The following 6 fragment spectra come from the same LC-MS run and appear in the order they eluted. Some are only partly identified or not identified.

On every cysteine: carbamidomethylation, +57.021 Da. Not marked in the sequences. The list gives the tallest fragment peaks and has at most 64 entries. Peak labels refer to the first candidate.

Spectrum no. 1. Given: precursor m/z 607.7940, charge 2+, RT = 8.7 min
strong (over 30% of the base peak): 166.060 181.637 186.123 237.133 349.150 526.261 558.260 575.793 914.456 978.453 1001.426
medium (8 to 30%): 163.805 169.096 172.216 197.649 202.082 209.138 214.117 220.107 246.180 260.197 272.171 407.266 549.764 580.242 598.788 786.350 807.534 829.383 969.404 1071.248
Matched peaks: y(2) (246.180) | y(8) (978.453) | y(9)++ (558.260) | b(2) (237.133) | b(5) (580.242) | b(8) (969.404) | y(8)-CH4SO (914.456) | y(9)-CH4SO++ (526.261) | a(2) (209.138) | precursor-CH4SO++ (575.793) | precursor-H2O++ (598.788)
Top hit: VHNDNLM(+15.99)EVK
ID confidence: 0.75
Neutral mass: 1213.573 Da

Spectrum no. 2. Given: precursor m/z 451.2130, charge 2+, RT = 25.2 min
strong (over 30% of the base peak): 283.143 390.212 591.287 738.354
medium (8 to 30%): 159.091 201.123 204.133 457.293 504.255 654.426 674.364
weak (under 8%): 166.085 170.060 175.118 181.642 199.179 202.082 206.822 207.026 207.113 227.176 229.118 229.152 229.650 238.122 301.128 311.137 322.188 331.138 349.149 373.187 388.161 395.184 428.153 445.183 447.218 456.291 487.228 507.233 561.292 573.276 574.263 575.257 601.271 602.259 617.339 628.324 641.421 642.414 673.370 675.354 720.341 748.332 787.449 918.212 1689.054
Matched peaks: y(2) (204.133) | y(3) (390.212) | y(4) (504.255) | y(5) (591.287) | y(6) (738.354) | b(2) (311.137) | y(3)-NH3 (373.187) | y(4)-NH3 (487.228) | y(5)-H2O (573.276) | y(5)-NH3 (574.263) | y(6)-H2O (720.341) | a(2) (283.143) | SN internal (202.082) | NW internal (301.128) | FSN-H2O internal (331.138) | FSN internal (349.149) | SNW internal (388.161) | SNWG internal (445.183) | imm. W (159.091)
Top hit: YFSNWGK
ID confidence: 0.99
Precursor mass error: -1.7 ppm; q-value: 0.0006; Neutral mass: 900.411 Da; Stretches of unproven order: G6-K7

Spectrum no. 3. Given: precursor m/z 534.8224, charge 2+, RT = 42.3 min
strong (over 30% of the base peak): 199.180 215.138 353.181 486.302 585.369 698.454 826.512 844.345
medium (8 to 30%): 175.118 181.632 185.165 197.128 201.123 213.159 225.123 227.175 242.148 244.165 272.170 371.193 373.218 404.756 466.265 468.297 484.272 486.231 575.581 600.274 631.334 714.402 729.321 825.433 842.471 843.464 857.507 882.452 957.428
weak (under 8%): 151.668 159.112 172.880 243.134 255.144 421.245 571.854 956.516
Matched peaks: y(1) (175.118) | y(2) (272.170) | y(3) (373.218) | y(4) (486.302) | y(5) (585.369) | y(6) (698.454) | y(7) (826.512) | b(2) (243.134) | b(3) (371.193) | b(4) (484.272) | y(2)-NH3 (255.144) | y(7)-H2O++ (404.756) | b(2)-H2O (225.123) | b(3)-H2O (353.181) | b(4)-H2O (466.265) | a(2) (215.138) | LV-CO internal (185.165) | LV internal (213.159) | LQ internal (242.148)
Top hit: ELQLVLTPR
ID confidence: 0.99
Precursor mass error: -3.4 ppm; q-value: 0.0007; Neutral mass: 1067.630 Da; Stretches of unproven order: E1-L2

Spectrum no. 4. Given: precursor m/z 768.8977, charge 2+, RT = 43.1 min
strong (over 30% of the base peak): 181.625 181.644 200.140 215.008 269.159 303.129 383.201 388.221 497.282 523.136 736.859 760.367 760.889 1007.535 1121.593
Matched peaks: y(2) (269.159) | y(3) (383.201) | y(8) (1007.535) | b(3) (303.129)
Top hit: TSNLNFNHIINHL
ID confidence: 0.90
Precursor mass error: -2.4 ppm; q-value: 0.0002; Neutral mass: 1535.781 Da; Stretches of unproven order: T1-N3, L4-N5, F6-I10, H12-L13

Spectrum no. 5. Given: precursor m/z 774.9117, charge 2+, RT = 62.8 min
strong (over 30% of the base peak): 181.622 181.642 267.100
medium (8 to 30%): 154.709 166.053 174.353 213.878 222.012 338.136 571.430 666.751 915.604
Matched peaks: y(1) (166.053) | y(2) (267.100) | y(3) (338.136)
Top hit: ILTAVGDIDSIIATM(+15.99)
ID confidence: 0.60
Neutral mass: 1547.809 Da

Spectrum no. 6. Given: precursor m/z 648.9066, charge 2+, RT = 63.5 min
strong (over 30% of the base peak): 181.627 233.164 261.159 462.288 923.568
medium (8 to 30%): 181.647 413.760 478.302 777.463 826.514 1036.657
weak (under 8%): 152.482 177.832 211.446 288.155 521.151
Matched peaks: y(7) (826.514) | y(7)++ (413.760) | y(8) (923.568) | y(8)++ (462.288) | y(9) (1036.657) | b(2) (261.159) | a(2) (233.164) | PPLAV internal (478.302)
Top hit: IFIPPLAVWLK
ID confidence: 0.80
Neutral mass: 1295.799 Da

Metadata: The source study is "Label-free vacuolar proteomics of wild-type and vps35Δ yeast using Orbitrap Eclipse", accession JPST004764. Organism: Saccharomyces cerevisiae. Recorded for this sample: strain: BY4741; material: isolated vacuoles; genotype: wild type; time: stationary phase. Protease for the digest: trypsin. The fragmentation method was HCD, and the measurements were made on Orbitrap Eclipse.